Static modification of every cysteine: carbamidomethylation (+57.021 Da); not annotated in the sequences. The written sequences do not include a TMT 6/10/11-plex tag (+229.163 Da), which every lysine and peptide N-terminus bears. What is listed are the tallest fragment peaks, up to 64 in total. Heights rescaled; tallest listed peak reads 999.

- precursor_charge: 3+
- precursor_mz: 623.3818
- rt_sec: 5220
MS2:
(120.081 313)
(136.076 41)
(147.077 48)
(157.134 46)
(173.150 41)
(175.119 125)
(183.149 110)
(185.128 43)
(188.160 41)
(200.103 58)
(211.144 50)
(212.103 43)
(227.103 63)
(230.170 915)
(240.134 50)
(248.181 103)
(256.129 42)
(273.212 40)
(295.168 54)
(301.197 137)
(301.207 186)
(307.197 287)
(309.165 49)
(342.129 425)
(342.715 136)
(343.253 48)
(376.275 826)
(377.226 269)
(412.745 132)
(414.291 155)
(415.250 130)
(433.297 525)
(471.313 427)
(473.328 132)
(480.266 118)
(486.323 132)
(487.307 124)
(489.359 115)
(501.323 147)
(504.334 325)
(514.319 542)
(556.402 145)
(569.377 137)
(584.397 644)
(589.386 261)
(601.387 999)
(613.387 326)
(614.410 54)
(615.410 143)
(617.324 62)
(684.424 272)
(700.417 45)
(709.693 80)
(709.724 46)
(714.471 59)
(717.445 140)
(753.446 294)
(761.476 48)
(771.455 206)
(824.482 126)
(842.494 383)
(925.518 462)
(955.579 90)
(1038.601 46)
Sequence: ANVVASALAQIPQK
Confidence: 99%
Elemental formula: C78[13C]8H148N20[15N]2O23
Calculated monoisotopic mass: 1867.1297 Da
Mass error: -3.3 ppm
Share of listed intensity explained: 51%
Cleavages seen: 12 of 13
Neutral mass: 1867.124 Da
Interpreted peaks: y1 +K (376.275); y2 +Q (504.334); y3 +P (601.387); y3(2+) (301.197); y4 +I (714.471); b1 +A (301.207); b2 +N (415.250); b3 +V (514.319); b4 +V (613.387); b5 +A (684.424); b6 +S (771.455); b7 +A (842.494); b8 +L (955.579); y2-NH3 (487.307); b6-H2O (753.446); b7-H2O (824.482); a1 (273.212); a3 (486.323); internal AL-CO (157.134); internal IP-CO (183.149); internal AL (185.128); internal AQ (200.103); internal IP (211.144); tag ion (230.170)

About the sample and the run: Sample origin: Mus musculus. Sample details: material: liver. Digested with trypsin. Instrument: Q Exactive HF.